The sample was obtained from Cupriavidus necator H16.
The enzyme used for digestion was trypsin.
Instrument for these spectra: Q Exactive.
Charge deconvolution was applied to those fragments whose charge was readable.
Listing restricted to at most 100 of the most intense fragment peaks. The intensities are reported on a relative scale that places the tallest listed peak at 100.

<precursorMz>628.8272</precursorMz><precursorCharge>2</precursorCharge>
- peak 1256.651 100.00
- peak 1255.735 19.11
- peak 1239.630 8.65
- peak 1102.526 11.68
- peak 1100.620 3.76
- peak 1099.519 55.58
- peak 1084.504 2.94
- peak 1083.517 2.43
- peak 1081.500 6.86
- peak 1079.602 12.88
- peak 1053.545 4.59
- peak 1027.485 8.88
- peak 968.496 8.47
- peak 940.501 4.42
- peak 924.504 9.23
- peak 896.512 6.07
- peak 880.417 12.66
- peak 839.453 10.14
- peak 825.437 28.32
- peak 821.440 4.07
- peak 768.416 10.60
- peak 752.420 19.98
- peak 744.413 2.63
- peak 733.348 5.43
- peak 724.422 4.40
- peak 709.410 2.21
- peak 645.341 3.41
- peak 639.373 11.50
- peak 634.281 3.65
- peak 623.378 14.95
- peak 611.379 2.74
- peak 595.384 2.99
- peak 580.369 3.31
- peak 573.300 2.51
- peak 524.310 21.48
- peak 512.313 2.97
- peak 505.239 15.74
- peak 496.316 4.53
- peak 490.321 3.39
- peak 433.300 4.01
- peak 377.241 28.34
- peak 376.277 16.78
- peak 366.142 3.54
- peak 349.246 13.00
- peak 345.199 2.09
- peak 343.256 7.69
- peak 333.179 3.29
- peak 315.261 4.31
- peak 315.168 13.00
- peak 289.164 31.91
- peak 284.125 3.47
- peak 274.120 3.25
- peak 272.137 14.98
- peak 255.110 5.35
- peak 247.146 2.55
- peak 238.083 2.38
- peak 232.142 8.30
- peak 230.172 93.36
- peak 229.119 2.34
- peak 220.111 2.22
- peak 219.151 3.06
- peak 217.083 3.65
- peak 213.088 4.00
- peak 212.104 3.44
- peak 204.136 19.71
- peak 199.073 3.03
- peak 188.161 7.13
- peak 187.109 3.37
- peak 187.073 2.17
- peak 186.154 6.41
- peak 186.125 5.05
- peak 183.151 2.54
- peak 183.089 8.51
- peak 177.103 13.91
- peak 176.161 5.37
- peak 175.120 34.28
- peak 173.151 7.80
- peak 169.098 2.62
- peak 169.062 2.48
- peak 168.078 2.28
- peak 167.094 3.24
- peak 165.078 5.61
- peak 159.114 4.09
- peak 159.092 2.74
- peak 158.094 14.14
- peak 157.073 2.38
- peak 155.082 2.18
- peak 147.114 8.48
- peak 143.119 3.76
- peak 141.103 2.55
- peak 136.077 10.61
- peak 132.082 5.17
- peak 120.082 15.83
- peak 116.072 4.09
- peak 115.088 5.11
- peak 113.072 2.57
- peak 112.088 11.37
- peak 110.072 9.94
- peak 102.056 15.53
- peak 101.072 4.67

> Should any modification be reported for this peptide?
Yes, the following: a TMT 6/10/11-plex tag on the N-terminus.

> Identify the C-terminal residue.
Arginine, written R.

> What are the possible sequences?
(tmt)-FFVESENR - firm

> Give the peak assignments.
102.056 is imm. E, 112.088 is imm. R-NH3, 120.082 is imm. F, 158.094 is y1-NH3, 175.120 is y1, 230.172 is cleaved tag, 272.137 is y2-NH3, 289.164 is y2, 349.246 is a1, 377.241 is b1, 496.316 is a2, 505.239 is y4, 524.310 is b2, 595.384 is a3, 623.378 is b3, 634.281 is y5, 724.422 is a4, 733.348 is y6, 752.420 is b4, 821.440 is b5-H2O, 839.453 is b5, 880.417 is y7, 940.501 is a6, 968.496 is b6, 1256.651 is p

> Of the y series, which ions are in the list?
y1, y2, y4, y5, y6 and y7.

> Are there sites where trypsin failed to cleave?
None.

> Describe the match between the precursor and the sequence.
Error in ppm: -0.1 (calculated m/z 628.8273).